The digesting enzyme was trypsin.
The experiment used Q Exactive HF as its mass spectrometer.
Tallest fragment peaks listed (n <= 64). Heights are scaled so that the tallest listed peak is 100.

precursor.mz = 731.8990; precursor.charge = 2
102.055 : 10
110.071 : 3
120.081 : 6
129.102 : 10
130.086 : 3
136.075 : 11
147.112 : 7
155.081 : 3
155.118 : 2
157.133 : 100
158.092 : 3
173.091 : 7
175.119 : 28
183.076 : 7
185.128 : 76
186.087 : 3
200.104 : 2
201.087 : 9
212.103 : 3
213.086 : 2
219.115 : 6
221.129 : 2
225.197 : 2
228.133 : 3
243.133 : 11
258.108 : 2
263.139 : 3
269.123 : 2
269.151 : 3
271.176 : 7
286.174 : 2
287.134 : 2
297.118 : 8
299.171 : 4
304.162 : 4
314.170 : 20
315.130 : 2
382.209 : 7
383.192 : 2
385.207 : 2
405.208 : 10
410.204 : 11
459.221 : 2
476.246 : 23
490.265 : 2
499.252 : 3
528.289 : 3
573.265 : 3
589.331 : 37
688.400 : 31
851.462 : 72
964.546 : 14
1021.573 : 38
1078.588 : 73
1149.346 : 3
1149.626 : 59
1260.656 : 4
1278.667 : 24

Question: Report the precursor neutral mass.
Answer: Evaluating 2 × (m/z − 1.00728) gives 1461.783 Da.

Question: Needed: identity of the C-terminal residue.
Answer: The residue is arginine (R).

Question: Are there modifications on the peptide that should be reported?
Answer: No modifications to list.

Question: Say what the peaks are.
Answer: 175.119 y_1, 304.162 y_2, 405.208 y_3, 476.246 y_4, 589.331 y_5, 688.400 y_6, 851.462 y_7, 964.546 y_8, 1021.573 y_9, 1078.588 y_10, 1149.626 y_11, 1278.667 y_12, 185.128 b_2, 314.170 b_3, 385.207 b_4, 499.252 b_6, 158.092 y_1-NH3, 287.134 y_2-NH3, 459.221 y_4-NH3, 1260.656 y_12-H2O, 157.133 a_2, 286.174 a_3, 155.081 internal AT-H2O, 173.091 internal AT, 183.076 internal EA-H2O, 186.087 internal AGG, 201.087 internal EA, 228.133 internal GGL, 243.133 internal LE, 258.108 internal EAG, 263.139 internal YV, 299.171 internal AGGL, 315.130 internal EAGG, 102.055 imm(E), 136.075 imm(Y)

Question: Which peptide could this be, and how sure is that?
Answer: ALEAGGLYVLATER [99%]

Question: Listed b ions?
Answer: b2, b3, b4 and b6.

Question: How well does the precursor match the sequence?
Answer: The m/z should be 731.8986 in theory, so the error is +0.5 ppm.

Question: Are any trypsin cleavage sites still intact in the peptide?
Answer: None were missed.